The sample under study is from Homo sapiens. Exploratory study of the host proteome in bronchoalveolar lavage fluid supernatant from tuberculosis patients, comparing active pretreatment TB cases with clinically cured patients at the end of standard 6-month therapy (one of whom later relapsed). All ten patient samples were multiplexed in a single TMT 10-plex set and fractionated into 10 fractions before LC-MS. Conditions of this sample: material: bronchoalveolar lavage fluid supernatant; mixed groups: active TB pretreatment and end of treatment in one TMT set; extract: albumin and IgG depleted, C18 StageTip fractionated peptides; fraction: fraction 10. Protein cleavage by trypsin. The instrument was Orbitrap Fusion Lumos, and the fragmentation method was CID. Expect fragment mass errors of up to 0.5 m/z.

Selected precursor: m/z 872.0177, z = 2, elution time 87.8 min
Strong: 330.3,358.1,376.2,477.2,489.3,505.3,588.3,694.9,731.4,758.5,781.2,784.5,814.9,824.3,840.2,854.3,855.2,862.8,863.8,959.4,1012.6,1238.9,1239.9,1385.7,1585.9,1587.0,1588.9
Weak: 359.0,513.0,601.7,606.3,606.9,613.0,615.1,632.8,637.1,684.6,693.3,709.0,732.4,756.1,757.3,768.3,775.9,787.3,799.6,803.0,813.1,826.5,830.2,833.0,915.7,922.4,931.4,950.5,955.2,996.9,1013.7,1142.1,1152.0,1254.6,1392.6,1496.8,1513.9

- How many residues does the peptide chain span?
  Peptide length = 11 residues.

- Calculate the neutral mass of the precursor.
  Subtract 1.00728 from the m/z and multiply the result by 2: 1742.021 Da.

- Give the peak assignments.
  - y1 +K[+229.1629], 376.2
- y2 +L, 489.3
- y3 +V, 588.3
- y5 +PV, 784.5
- y7 +PM, 1012.6
- y9 +PE, 1238.9
- y10 +F, 1385.7
- y10 2+, 693.3
- b1 +[+229.1629]-Q, 358.1
- b2 +F, 505.3
- b4 +PE, 731.4
- b6 +PM, 959.4
- b9 +PVV, 1254.6
- a2, 477.2
- prec-NH3 2+, 863.8
- b1 isotope, 359.0
- b4 isotope, 732.4
- y7 isotope, 1013.7
- y9 isotope, 1239.9

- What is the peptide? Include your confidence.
  [+229.1629]-QFPEPMPVVLK[+229.1629]
Est. probability: 0.99

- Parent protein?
  BPI fold-containing family B member 2 (BPIFB2, Q8N4F0), residues 307 to 317.